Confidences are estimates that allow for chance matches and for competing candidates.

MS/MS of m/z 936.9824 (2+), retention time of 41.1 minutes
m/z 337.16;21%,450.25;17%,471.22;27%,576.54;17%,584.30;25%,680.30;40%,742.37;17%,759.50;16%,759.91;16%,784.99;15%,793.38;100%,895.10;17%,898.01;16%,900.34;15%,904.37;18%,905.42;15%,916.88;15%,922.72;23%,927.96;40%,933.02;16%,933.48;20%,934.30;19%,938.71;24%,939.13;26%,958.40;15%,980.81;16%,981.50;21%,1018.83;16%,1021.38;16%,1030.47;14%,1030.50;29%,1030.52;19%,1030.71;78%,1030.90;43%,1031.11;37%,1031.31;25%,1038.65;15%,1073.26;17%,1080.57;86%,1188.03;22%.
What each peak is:
y4	471.22
y5	584.30
y7	742.37
y11	1080.57
b4	337.16
b5	450.25
b7	680.30
b8	793.38
y15-18^2+	759.91
precursor-18^2+	927.96
Top candidate: AAGHLDDLPGALSALSDLH (90%)
Mods: none
Error: +6.7 ppm
Matched intensity: 37%
Cleavages seen: 7 of 18
Measured neutral mass: 1871.950 Da
Order taken from the database: A1-H4, P9-L12, S13-A14, S16-H19

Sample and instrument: The sample analysed here came from Mus musculus. The peptides were measured without protease digestion. Measured on timsTOF HT.